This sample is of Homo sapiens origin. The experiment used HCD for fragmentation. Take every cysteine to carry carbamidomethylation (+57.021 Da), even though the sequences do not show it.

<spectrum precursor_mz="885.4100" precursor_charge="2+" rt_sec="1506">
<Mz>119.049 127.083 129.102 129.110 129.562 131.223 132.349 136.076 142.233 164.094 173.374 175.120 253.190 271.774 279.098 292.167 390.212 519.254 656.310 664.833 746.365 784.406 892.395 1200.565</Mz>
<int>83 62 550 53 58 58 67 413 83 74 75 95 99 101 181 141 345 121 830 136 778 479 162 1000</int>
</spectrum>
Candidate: YDYKGETEKHESQR
Certainty: 99%
PTMs: none
Chemical formula: C75H112N22O28
Theoretical neutral mass: 1768.8016 Da
Intensity explained: 75%
Bonds covered: 8 of 13
Protein's organism: Homo sapiens
Order taken from the database: Y1-D2, G5-E8, S12-Q13
Marked peaks:
y1	175.120
y3	390.212
y4	519.254
y5	656.310
y6	784.406
y10	1200.565
y11^2	664.833
y12^2	746.365
b2	279.098
int(YK)	292.167
imm(Y)	136.076